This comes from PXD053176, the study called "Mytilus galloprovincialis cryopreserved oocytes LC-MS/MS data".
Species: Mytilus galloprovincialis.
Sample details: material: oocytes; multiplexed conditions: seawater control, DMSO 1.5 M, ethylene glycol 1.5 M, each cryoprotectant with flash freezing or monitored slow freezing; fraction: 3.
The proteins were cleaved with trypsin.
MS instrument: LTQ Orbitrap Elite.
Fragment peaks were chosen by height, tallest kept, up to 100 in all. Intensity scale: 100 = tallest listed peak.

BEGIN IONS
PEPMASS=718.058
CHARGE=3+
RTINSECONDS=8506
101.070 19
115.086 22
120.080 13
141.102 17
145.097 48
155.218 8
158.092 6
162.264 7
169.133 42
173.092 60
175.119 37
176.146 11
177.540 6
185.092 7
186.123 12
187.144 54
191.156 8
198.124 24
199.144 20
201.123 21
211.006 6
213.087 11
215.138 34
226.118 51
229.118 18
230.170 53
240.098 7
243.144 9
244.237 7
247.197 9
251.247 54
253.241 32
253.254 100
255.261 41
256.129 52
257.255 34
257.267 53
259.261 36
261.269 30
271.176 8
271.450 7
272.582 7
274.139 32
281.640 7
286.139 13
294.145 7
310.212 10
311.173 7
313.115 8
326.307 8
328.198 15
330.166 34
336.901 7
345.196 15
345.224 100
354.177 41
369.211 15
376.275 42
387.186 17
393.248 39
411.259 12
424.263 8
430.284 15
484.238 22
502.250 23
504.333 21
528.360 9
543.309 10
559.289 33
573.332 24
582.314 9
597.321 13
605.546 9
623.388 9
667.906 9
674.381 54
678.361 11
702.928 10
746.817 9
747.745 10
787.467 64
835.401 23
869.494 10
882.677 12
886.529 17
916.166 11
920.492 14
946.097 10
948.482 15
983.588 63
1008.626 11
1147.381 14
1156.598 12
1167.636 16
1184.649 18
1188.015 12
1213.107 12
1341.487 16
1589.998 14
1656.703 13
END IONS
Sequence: TATIDIPQQSNPVITIDGIR [secure]
PTMs: none
Protein: Uncharacterized protein (MGAL_10B013252, A0A8B6GPB5)
Taxon: Mytilus galloprovincialis
Precursor neutral mass: 2151.152 Da
Order not fixed by the main ion series: T1-A2, I4-D5, I6-N11, I16-D17, G18-I19
Annotation: 175.12 is y1; 345.22 is y3; 573.33 is y5; 674.38 is y6; 787.47 is y7; 886.53 is y8; 983.59 is y9; 173.09 is b2; 274.14 is b3; 502.25 is b5; 158.09 is y1-NH3; 271.18 is y2-NH3; 328.20 is y3-NH3; 1167.64 is y11-NH3; 256.13 is b3-H2O; 369.21 is b4-H2O; 484.24 is b5-H2O; 597.32 is b6-H2O; 145.10 is a2; 286.14 is int IDG; 310.21 is int PVI; 311.17 is int NPV; 330.17 is int TID; 354.18 is int PQQ; 387.19 is int TIDG; 411.26 is int PVIT; 101.07 is imm Q